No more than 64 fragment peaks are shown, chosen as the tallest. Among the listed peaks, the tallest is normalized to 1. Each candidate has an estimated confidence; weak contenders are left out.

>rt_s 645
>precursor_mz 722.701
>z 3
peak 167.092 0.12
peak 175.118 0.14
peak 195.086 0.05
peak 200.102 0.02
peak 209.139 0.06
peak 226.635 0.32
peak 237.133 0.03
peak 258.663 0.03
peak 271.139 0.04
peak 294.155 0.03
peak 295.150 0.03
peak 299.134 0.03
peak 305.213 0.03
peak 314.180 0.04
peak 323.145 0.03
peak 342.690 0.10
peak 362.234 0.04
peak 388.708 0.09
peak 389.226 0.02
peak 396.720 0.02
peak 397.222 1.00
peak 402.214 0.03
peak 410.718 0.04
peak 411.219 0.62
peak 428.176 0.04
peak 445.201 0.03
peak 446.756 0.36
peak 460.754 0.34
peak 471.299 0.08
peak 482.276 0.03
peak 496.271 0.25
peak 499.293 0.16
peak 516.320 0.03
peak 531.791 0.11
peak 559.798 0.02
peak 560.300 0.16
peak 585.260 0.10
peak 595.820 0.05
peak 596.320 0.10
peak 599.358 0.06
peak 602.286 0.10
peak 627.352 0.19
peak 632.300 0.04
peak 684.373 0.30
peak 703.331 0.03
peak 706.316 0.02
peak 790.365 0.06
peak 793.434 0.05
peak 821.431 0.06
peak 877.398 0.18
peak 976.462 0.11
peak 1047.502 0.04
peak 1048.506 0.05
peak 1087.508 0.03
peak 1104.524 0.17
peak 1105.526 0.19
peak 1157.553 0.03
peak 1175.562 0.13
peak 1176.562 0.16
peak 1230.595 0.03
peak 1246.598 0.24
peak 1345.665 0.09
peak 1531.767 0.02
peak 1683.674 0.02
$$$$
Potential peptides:
#1 (tmtpro)-GHQGHVAAGAVSSTPSNER (99%)
Mods: a TMTpro tag on the N-terminus; Theoretical neutral mass: 2165.0898 Da; Matched intensity: 68%; Protein match: Synemin (Synm, Q70IV5); Position in protein: 475-493; Neutral mass: 2165.081 Da; Residues whose order the peaks leave open: P15-E18
Labelled peaks:
y1: 175.12
y5: 602.29
y6: 703.33
y7: 790.37
y8: 877.40
y9: 976.46
y10: 1047.50
y11: 1104.52
y12: 1175.56
y13: 1246.60
y14: 1345.67
b1: 362.23
b2: 499.29
b3: 627.35
b3^2: 314.18
b4: 684.37
b4^2: 342.69
b5: 821.43
b5^2: 411.22
b6^2: 460.75
b7^2: 496.27
b8^2: 531.79
b9^2: 560.30
b10^2: 595.82
y5-NH3: 585.26
y12-H2O: 1157.55
b5-H2O^2: 402.21
a2: 471.30
a3: 599.36
a5: 793.43
int GH-CO: 167.09
int GH: 195.09
int AAG: 200.10
int HV-CO: 209.14
int HV: 237.13
int AAGA: 271.14
int GHV: 294.16
int PSN: 299.13
int HQG: 323.15
int PSNE: 428.18
intact tag: 305.21
y10 isotope: 1048.51
y11 isotope: 1105.53
y12 isotope: 1176.56

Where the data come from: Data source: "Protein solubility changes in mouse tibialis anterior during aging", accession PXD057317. The sample under study is from Mus musculus. Conditions of this sample: material: tibialis anterior muscle; fraction: 42. Proteins were proteolysed with trypsin. Tandem mass spectra were obtained on Orbitrap Exploris 480 by means of HCD fragmentation.